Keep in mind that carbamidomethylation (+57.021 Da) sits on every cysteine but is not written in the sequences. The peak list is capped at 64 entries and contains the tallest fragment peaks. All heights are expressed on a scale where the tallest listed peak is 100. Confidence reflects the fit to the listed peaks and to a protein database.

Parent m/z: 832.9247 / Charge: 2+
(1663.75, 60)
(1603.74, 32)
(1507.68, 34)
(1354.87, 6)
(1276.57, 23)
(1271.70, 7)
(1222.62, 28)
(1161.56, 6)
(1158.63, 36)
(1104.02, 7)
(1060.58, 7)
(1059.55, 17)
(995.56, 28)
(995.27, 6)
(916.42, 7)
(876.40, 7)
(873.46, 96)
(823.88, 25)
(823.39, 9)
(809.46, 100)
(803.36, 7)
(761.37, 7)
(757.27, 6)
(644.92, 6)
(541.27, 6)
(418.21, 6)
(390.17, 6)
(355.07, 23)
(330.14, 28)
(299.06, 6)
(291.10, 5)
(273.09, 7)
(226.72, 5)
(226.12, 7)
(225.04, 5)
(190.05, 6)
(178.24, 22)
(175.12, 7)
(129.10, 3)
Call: SGGQIYSVPIGGM[Oxidation]VQR (0.90)
PTMs: oxidation on M13
Theoretical neutral mass: 1663.8352 Da
Mass error: -0.2 ppm
Explained intensity: 48%
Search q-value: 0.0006
From protein: proteasome endopeptidase complex (LOC113492907, A0A7E5VDS5)
Protein's organism: Trichoplusia ni
Order taken from the database: S1-Q4, Y6-V8, P9-G11, G12-Q15
Marked peaks: 809.46 (y8-64); 873.46 (y8); 1158.63 (y11-64); 1222.62 (y11); 330.14 (b4); 995.56 (y10-64); 1059.55 (b11); 175.12 (y1)

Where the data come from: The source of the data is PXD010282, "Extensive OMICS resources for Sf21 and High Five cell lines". The study's record names Spodoptera frugiperda and Trichoplusia ni. Experimental condition: strain: High Five; material: cells; extract: tryptic peptides, high pH reversed-phase prefractionated; method: MaxQuant Andromeda peak list, HCD FTMS. Protease: trypsin. Charge deconvolution was applied to those fragments whose charge was readable.